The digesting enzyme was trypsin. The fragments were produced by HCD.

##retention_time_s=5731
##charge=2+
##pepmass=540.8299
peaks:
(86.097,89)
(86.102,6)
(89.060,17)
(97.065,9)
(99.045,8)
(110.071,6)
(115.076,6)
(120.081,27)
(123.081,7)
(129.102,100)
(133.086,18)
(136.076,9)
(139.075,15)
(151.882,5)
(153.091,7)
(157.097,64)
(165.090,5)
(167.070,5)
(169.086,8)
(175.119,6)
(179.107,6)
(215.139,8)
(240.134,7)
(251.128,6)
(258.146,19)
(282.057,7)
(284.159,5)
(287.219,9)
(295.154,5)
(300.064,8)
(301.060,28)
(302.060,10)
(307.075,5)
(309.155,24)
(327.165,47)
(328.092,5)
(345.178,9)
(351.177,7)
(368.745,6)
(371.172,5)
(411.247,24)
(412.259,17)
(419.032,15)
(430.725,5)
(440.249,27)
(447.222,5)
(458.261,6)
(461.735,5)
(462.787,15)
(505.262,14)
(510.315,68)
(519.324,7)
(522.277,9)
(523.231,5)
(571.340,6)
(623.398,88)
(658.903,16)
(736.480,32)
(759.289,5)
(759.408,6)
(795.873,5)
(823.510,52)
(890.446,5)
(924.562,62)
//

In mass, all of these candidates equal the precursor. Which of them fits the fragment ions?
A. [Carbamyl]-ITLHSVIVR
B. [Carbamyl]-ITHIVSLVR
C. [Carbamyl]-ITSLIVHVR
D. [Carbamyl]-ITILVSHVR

C, i.e. [Carbamyl]-ITSLIVHVR. Looking at matched b and y ions, we get 7 for A, 7 for B, 15 for C and 8 for D.

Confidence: firm, 99%
Identified fragments: 86.097 (imm. L/I) | 110.071 (imm. H) | 129.102 (a1) | 157.097 (b1) | 175.119 (y1) | 240.134 (b2-H2O) | 258.146 (b2) | 327.165 (b3-H2O) | 345.178 (b3) | 368.745 (y6 2+) | 411.247 (y3) | 412.259 (y7 2+) | 440.249 (b4-H2O) | 458.261 (b4) | 462.787 (y8 2+) | 510.315 (y4) | 571.340 (b5) | 623.398 (y5) | 736.480 (y6) | 823.510 (y7) | 924.562 (y8)